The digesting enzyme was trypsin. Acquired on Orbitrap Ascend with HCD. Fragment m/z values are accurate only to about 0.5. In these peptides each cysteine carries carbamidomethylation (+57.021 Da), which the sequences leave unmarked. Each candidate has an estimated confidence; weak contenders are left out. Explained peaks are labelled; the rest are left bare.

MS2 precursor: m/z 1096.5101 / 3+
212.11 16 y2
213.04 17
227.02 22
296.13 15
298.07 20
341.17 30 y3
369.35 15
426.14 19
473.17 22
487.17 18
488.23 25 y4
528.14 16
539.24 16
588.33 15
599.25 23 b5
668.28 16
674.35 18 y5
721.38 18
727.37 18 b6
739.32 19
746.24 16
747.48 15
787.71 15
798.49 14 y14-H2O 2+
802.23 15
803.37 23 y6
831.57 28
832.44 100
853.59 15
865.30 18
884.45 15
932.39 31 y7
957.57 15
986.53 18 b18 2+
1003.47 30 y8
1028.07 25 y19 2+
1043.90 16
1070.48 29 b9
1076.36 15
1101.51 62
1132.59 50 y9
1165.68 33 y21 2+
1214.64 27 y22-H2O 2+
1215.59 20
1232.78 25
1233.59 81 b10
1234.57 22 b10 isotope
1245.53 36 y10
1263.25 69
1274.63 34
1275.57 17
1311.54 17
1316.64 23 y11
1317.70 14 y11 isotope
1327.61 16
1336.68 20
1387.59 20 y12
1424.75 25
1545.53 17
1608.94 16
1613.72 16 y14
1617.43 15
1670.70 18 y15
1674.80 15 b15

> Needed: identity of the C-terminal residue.
Lysine, written K.

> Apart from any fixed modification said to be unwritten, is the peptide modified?
Yes, modified as follows: a heavy SILAC label on K1 and a heavy SILAC label on K29.

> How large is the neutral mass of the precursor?
Taking the proton mass 1.00728 off the m/z and then multiplying by 3 gives 3286.508 Da.

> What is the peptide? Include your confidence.
K[Label:13C(6)15N(2)]SDLFQDDLYPDTAGPEAALEAEEWFEGK[Label:13C(6)15N(2)]
Reliability: very high, 99%

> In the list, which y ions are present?
y2, y3, y4, y5, y6, y7, y8, y9, y10, y11, y12, y14, y15, y19 and y21.

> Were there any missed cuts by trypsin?
The peptide contains none.

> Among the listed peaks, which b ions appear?
b5, b6, b9, b10, b15 and b18.